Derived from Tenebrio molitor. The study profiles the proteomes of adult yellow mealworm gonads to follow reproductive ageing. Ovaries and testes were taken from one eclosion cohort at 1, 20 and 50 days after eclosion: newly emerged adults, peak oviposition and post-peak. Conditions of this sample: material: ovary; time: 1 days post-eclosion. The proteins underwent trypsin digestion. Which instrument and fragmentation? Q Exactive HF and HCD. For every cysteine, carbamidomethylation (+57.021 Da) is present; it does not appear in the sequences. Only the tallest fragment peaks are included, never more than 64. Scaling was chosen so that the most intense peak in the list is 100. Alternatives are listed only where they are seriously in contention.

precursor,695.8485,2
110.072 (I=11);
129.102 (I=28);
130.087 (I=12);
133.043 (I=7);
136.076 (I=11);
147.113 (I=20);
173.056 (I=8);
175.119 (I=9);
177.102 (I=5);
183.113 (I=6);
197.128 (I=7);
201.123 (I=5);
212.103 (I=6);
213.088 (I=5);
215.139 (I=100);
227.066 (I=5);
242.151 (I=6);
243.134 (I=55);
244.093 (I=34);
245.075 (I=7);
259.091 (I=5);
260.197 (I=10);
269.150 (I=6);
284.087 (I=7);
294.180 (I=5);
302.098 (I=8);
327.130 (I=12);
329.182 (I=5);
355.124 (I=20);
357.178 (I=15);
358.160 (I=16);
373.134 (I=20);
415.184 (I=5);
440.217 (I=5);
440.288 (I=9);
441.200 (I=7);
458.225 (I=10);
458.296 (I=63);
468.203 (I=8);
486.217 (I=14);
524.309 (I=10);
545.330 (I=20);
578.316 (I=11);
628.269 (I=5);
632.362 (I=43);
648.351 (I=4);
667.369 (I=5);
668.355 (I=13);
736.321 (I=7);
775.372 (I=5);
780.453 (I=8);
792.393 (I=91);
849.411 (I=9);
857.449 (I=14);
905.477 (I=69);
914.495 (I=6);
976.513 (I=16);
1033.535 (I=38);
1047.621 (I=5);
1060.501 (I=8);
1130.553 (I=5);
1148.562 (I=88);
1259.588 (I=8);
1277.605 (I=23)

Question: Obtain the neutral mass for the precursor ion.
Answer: 1389.682 Da, which is the difference m/z − 1.00728 multiplied by 2.

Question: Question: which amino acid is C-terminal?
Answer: Residue: lysine (K).

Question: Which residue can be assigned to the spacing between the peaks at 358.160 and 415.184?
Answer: Gap: 57.024 | Match: glycine (G) | Residue mass: 57.021

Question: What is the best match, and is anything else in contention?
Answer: IEDGALCSSPTLK (confidence 0.99)

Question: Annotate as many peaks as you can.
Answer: 147.11: y1+ +K, 260.20: y2+ +L, 458.30: y4+ +PT, 545.33: y5+ +S, 632.36: y6+ +S, 792.39: y7+ +C, 905.48: y8+ +L, 976.51: y9+ +A, 1033.54: y10+ +G, 1148.56: y11+ +D, 1277.61: y12+ +E, 243.13: b2+ +IE, 358.16: b3+ +D, 415.18: b4+ +G, 486.22: b5+ +A, 129.10: y1-H2O+, 130.09: y1-NH3+, 440.29: y4-H2O+, 775.37: y7-NH3+, 1130.55: y11-H2O+, 1259.59: y12-H2O+, 215.14: a2+, 458.23: a5+, 173.06: internal DG, 227.07: internal ED-H2O, 242.15: internal GAL, 244.09: internal DGA, 245.08: internal ED, 284.09: internal EDG-H2O, 302.10: internal EDG, 357.18: internal DGAL, 373.13: internal EDGA, 133.04: Imm-C(cam)

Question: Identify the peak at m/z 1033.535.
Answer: You are looking at y10+ at m/z 1033.535, which corresponds to the last 10 residues (GALCSSPTLK), charge 1+.

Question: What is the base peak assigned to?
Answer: m/z: 215.139 | Ion: a2+ | Description: the first 2 residues (IE), charge 1+, minus CO

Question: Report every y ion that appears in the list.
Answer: y1, y2, y4, y5, y6, y7, y8, y9, y10, y11 and y12.

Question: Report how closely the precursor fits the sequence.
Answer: theoretical_mz=695.8478; error=+1.1 ppm.